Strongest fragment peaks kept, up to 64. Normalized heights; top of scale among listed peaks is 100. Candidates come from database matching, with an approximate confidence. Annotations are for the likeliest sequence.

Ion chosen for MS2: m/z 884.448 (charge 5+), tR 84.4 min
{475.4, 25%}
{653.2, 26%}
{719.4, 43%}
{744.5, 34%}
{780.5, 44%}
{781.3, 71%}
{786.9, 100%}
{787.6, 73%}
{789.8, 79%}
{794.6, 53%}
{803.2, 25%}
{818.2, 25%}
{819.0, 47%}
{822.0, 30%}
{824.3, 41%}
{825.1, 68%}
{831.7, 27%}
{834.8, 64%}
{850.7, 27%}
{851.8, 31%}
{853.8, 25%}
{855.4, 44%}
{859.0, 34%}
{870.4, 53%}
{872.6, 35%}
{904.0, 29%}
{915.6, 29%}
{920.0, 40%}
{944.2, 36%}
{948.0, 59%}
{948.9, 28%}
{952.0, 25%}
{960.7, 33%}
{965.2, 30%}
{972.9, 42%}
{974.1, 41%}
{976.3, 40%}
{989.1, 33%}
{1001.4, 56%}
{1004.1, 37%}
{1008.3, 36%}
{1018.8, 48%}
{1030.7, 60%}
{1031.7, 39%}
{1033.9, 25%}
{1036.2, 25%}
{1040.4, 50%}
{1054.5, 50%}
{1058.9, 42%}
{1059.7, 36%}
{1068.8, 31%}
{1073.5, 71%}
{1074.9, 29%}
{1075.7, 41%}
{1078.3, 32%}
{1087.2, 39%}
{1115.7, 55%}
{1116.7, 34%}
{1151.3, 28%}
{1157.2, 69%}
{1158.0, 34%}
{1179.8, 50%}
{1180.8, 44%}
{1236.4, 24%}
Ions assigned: none made
Interpretation: no peptide assigned
Observed mass: 4417.204 Da

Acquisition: Cleaved with trypsin. Note that the data were acquired on LTQ Orbitrap Elite with CID fragmentation. Expect fragment mass errors of up to 0.5 m/z.